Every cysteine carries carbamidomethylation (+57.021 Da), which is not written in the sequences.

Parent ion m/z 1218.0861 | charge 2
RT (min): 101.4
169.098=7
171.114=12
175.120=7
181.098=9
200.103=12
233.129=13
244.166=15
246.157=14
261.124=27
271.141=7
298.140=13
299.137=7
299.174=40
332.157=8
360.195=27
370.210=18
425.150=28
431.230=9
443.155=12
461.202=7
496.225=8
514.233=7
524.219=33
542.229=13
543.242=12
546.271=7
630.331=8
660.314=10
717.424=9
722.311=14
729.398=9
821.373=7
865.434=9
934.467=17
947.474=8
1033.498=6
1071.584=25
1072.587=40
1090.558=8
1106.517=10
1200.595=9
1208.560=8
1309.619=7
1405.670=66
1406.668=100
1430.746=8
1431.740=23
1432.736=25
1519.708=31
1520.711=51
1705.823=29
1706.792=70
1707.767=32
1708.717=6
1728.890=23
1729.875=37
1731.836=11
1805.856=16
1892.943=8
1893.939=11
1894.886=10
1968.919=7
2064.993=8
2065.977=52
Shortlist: none found

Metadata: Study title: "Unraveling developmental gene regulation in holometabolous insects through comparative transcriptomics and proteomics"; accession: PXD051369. Biological source: Bombyx mori. Recorded for this sample: material: whole animal; time: pupa, day 3 post-pupation; stage: pupa. The protease here was trypsin. Peptides were fragmented with HCD and the spectra were recorded on Orbitrap Exploris 480.